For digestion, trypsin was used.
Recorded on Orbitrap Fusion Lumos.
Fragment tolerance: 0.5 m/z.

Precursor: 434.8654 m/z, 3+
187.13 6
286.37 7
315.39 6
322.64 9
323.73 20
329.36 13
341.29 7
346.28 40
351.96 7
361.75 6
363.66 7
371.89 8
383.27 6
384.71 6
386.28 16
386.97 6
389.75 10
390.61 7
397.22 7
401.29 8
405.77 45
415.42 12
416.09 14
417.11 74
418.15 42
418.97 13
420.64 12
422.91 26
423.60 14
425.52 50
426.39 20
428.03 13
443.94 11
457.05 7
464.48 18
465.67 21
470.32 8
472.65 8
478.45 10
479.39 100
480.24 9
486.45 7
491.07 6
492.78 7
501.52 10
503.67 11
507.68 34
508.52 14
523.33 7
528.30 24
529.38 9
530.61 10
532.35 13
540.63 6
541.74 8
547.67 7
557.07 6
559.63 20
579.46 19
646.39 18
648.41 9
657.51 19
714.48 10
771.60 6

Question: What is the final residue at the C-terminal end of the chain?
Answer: Arginine, written R.

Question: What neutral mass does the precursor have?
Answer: Mass (neutral) 1301.574 Da, computed as (m/z − 1.00728) × 3.

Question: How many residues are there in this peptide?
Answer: Its length is 12 residues.

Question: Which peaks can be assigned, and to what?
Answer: y7(2+) (323.73); b5(2+) (329.36); y3 (346.28); b7(2+) (386.28); y4 (417.11); b8(2+) (443.94); b9-H2O(2+) (470.32); b9(2+) (479.39); b10(2+) (507.68); b4 (528.30); b4 iso1 (529.38); y5 (532.35); y7 (646.39); b5 (657.51); b6 (714.48)

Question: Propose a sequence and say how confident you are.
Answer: NHYIEGGDAGNR
Certainty: 0.99

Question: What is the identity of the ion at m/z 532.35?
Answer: Ion y5 is the peak at m/z 532.35: the last 5 residues (DAGNR), charge 1+.

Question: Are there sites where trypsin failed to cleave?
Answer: Missed sites: 0.

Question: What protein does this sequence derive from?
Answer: Ribosomal protein L30 ferredoxin-like fold domain-containing protein (SELMODRAFT_103994, D8RWP2), residues 222 to 233; it is shared, with other genes numbering 1.

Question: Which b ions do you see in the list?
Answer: b4, b5, b6, b7, b8, b9 and b10.